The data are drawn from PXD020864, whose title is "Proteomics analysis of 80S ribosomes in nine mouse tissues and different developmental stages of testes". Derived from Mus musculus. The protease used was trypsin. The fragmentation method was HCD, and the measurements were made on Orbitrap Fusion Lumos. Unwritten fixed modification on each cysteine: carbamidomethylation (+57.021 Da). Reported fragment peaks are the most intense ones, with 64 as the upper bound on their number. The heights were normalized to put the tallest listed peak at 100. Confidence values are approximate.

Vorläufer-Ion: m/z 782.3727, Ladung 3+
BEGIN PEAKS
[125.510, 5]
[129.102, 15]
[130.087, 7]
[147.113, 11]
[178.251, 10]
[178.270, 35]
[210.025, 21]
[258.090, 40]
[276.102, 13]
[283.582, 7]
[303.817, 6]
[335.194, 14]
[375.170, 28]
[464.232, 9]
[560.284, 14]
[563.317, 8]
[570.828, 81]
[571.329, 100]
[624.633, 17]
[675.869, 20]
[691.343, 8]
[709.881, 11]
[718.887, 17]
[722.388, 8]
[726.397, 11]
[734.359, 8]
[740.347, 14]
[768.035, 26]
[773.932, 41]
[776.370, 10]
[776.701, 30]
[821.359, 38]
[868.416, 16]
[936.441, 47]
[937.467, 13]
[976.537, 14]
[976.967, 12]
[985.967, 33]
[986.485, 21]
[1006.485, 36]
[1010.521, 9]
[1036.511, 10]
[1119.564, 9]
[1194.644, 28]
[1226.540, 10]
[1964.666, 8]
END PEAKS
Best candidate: [Carbamyl]-TMVVHEKQDDLGKGGNEESTK
ID confidence: strong, 90%
Modified residues: carbamylation on the N-terminus | Molecular formula: C95H157N29O38S | Calculated monoisotopic mass: 2344.0965 Da | Matched intensity: 43% | Bonds covered: 11 of 20 | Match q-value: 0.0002 | Source protein: Superoxide dismutase [Cu-Zn] (Sod1, P08228) | Stretches of unproven order: H5-E6, K7-D10, G12-K13, G14-E17, S19-T20
Matched peaks: 129.10 [y1-H2O] | 130.09 [y1-NH3] | 147.11 [y1] | 258.09 [b2-H2O] | 276.10 [b2] | 335.19 [y3] | 375.17 [b3] | 464.23 [y4] | 560.28 [y11 2+] | 734.36 [y20 3+] | 740.35 [b6] | 776.37 [precursor-H2O 3+] | 776.70 [precursor-NH3 3+] | 821.36 [y8] | 868.42 [b16-NH3 2+] | 936.44 [y17 2+] | 976.97 [y18-H2O 2+] | 985.97 [y18 2+] | 1006.49 [y10] | 1119.56 [y11] | 1226.54 [b10]